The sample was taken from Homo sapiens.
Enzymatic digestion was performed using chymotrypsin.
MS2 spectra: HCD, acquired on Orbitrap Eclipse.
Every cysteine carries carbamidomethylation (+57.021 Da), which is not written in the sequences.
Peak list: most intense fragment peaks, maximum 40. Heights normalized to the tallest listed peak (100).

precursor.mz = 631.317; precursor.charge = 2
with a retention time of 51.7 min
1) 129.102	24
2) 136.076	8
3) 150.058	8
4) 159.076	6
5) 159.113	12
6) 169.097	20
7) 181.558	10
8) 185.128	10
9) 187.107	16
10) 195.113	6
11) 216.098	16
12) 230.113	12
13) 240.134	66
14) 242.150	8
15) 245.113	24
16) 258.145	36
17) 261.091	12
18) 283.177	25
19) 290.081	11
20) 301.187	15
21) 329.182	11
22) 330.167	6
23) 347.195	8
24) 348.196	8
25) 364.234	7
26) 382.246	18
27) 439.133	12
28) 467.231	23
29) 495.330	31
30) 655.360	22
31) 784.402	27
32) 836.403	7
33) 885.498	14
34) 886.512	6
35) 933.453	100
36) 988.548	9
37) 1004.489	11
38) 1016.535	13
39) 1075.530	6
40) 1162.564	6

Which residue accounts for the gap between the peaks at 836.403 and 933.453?
Gap of 97.050 observed, consistent with residue mass 97.053 for proline (P).

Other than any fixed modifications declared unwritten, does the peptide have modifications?
Negative.

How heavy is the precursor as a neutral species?
1260.619 Da, calculated as (m/z − 1.00728) × 2.

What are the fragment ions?
y1 at 150.058; SA internal at 159.076; a2 at 159.113; b2-H2O at 169.097; b2 at 187.107; SAA internal at 230.113; b3-H2O at 240.134; b3 at 258.145; y2-H2O at 261.091; PGK internal at 283.177; CE internal at 290.081; a4 at 301.187; b4 at 329.182; PGKV internal at 382.246; y3 at 439.133; y8++ at 467.231; PGKVI internal at 495.330; PGKVIC internal at 655.360; y7 at 836.403; y8 at 933.453; y9 at 1004.489; y10 at 1075.530; y11 at 1162.564

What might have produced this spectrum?
1) VSAAPGKVICEM: near certain, 99%